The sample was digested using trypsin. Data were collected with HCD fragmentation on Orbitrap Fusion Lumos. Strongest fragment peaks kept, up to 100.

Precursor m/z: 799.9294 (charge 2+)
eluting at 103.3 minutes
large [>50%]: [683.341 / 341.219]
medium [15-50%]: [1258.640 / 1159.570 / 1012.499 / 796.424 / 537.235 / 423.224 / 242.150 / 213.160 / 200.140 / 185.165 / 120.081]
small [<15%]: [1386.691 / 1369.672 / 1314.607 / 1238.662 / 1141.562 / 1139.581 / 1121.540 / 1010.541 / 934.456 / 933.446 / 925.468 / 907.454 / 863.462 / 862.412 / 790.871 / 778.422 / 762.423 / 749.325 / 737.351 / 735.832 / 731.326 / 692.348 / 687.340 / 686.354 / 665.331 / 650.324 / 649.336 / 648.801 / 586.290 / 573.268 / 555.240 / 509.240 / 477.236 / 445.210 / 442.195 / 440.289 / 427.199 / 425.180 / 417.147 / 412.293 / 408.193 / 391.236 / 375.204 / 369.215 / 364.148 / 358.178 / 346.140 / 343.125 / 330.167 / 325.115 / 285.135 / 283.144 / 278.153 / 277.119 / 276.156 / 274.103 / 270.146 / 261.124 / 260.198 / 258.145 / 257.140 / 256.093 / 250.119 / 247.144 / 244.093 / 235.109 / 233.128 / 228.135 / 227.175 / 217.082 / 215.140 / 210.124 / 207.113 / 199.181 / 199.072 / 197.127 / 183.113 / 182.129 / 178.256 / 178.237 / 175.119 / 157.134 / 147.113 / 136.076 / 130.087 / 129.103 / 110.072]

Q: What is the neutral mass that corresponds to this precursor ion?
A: Mass (neutral) 1597.844 Da, computed as (m/z − 1.00728) × 2.

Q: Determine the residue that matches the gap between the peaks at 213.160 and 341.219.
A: The peaks are 128.059 apart, matching glutamine (Q) with residue mass 128.059.

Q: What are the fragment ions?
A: 147.113 [y1 +K]; 276.156 [y2 +E]; 423.224 [y3 +F]; 586.290 [y4 +Y]; 683.341 [y5 +P]; 796.424 [y6 +L]; 925.468 [y7 +E]; 1012.499 [y8 +S]; 1159.570 [y9 +F]; 1258.640 [y10 +V]; 1386.691 [y11 +Q]; 213.160 [b2 +VI]; 341.219 [b3 +Q]; 440.289 [b4 +V]; 129.103 [y1-18]; 130.087 [y1-17]; 258.145 [y2-18]; 665.331 [y5-18]; 778.422 [y6-18]; 907.454 [y7-18]; 1141.562 [y9-18]; 1369.672 [y11-17]; 185.165 [a2]; 412.293 [a4]; 199.072 [internal SE-18]; 200.140 [internal QV-28]; 207.113 [internal FS-28]; 217.082 [internal SE]; 228.135 [internal QV]; 233.128 [internal PY-28]; 235.109 [internal FS]; 242.150 [internal IQ]; 247.144 [internal VF]; 261.124 [internal PY]; 277.119 [internal FE]; 330.167 [internal SEL]; 346.140 [internal FSE-18]; 364.148 [internal FSE]; 375.204 [internal QVF]; 408.193 [internal PYF]; 477.236 [internal FSEL]; 537.235 [internal PYFE]; 120.081 [immonium F]; 136.076 [immonium Y]

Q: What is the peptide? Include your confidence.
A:
1. VIQVFSELPYFEK, probability 0.99